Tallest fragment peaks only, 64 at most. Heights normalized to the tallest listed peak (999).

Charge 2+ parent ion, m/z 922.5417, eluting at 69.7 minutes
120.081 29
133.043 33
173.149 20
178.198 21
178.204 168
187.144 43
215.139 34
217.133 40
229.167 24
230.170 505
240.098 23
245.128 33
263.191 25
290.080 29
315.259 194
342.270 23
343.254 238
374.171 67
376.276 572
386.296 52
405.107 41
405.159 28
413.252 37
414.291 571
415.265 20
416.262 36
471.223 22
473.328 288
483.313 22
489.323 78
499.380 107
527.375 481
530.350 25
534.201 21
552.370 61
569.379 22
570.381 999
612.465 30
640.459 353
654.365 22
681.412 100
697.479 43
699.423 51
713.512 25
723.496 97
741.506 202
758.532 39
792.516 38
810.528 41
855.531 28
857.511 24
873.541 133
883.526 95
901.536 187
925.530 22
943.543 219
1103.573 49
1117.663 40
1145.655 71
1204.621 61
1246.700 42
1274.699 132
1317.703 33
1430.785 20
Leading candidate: [TMT6plex]-IAILTC[Carbamidomethyl]PFEPPK[TMT6plex]
Estimated confidence: secure, 99%
Elemental formula: C81[13C]8H144N16[15N]2O21S
Precursor mass error: +0.3 ppm
Bond coverage: 10 of 11
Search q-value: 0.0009
Marked peaks: 570.381 (y3); 376.276 (y1); 414.291 (b2); 230.170 (cleaved tag); 527.375 (b3); 640.459 (b4); 473.328 (y2); 343.254 (b1); 943.543 (y6); 741.506 (b5); 315.259 (a1); 901.536 (b6); 873.541 (a6); 1274.699 (b9); 499.380 (a3); 681.412 (y4-H2O); 723.496 (b5-H2O); 883.526 (b6-H2O); 1145.655 (b8); 374.171 (int. PFE); 552.370 (y3-H2O); 1204.621 (y8); 386.296 (a2); 699.423 (y4); 1103.573 (y7); 187.144 (int. LT-CO); 1246.700 (a9); 217.133 (int. PF-CO); 1117.663 (a8); 215.139 (int. LT); 133.043 (Imm-C(cam)); 245.128 (int. PF); 1317.703 (y9); 612.465 (a4); 120.081 (Imm-F); 405.159 (int. C[Carbamidomethyl]PF); 713.512 (a5); 471.223 (int. PFEP); 925.530 (y6-H2O); 534.201 (int. C[Carbamidomethyl]PFE); 1430.785 (y10)

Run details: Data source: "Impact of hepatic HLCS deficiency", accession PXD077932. The sample is from Mus musculus. Sample conditions: run type: fraction series; material: liver; genotype: Hlcs floxed; time: 24 h fasted; tmt mix: eGFP-injected control and iCre-injected Hlcs liver knockout; fraction: 24. Proteolysis was carried out with trypsin. For these measurements the instrument was Orbitrap Fusion Lumos and fragmentation was done by HCD.